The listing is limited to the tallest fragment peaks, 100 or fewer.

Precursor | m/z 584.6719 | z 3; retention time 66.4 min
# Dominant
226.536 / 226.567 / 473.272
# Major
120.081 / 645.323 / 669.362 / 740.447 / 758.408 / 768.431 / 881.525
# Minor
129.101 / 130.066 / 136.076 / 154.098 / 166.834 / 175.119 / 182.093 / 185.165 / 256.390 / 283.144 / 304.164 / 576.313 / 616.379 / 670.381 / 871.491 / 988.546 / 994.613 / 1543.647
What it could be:
#1 IRGDINVLLLGDPGTAK, probability 45%
#2 LRGDINVLLLGDPGTAK, probability 45%
Measured neutral mass: 1750.994 Da
Fragment annotation (first sequence): 473.27: y5; 645.32: y7; 758.41: y8; 871.49: y9; 669.36: b6; 768.43: b7; 881.53: b8; 994.61: b9; 129.10: y1-H2O; 740.45: a7

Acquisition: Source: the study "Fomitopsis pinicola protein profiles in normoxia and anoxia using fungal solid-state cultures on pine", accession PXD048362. Source species: Fomitopsis pinicola. Digestion of the proteins employed trypsin. Instrument used: Orbitrap Exploris 480.